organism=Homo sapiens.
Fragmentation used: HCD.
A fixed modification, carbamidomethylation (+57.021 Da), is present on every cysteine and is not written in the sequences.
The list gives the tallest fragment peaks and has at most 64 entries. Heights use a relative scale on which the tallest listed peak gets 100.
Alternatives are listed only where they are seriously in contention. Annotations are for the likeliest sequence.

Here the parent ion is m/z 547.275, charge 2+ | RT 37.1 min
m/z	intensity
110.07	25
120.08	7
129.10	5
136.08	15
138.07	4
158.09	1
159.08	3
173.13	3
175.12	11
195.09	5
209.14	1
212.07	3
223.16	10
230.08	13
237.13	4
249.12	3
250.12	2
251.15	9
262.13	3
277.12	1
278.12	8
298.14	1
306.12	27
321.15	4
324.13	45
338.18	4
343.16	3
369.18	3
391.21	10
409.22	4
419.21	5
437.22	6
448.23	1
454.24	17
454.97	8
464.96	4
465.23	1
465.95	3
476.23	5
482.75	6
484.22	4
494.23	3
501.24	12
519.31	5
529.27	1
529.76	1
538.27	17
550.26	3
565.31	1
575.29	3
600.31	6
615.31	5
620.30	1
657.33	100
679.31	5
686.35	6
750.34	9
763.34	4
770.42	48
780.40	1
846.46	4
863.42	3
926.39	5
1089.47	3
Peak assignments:
- 175.12: y1 +R
- 338.18: y2 +Y
- 501.24: y3 +Y
- 600.31: y4 +V
- 657.33: y5 +G
- 770.42: y6 +I
- 454.24: y7²⁺ +H
- 482.75: y8²⁺ +G
- 324.13: b3 +EGH
- 437.22: b4 +I
- 494.23: b5 +G
- 158.09: y1-NH3
- 321.15: y2-NH3
- 484.22: y3-NH3
- 306.12: b3-H2O
- 419.21: b4-H2O
- 476.23: b5-H2O
- 575.29: b6-H2O
- 159.08: a2
- 409.22: a4
- 538.27: p-H2O²⁺
- 195.09: int. GH
- 223.16: int. HI-CO
- 251.15: int. HI
- 110.07: imm H
- 136.08: imm Y
Candidate sequences: {"EGHIGVYYR": "high"}
Modifications: none; Formula: C50H72N14O14; Calculated monoisotopic mass: 1092.5352 Da; Bonds covered: 8 of 8; Protein's organism: Homo sapiens; Precursor neutral mass: 1092.535 Da